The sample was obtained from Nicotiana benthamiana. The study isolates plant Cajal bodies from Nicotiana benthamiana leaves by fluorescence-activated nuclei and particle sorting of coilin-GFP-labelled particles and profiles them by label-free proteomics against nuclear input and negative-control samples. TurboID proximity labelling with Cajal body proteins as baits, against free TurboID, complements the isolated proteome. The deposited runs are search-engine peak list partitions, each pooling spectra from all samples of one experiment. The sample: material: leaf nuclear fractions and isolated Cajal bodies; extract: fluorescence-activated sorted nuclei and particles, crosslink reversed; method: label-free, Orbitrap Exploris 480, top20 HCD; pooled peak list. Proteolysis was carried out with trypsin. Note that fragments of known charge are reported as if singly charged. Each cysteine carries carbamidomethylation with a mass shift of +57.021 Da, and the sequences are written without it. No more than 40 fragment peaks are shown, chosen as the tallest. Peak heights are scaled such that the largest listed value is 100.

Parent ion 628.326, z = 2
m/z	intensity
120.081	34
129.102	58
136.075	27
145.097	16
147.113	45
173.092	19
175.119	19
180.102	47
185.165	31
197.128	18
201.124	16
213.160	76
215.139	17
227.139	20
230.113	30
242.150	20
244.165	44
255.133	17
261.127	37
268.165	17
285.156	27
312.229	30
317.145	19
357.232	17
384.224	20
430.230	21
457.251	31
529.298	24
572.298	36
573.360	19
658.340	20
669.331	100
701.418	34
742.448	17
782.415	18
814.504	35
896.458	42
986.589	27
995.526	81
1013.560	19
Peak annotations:
  175.119 y1 +R
  457.251 y4 +APN
  669.331 y6 +PD
  782.415 y7 +L
  896.458 y8 +N
  995.526 y9 +V
  261.127 b2 +LM[Oxidation]
  197.128 b2-CH4SO
Proposed peptide: LM[Oxidation]VNLPDAPNR (0.99)
Modifications: oxidation on M2
Calculated monoisotopic mass: 1254.6391 Da
Explained intensity: 28%
Bonds covered: 6 of 10
Neutral mass: 1254.637 Da
Order not fixed by the main ion series: L1-M2, P6-D7, A8-N10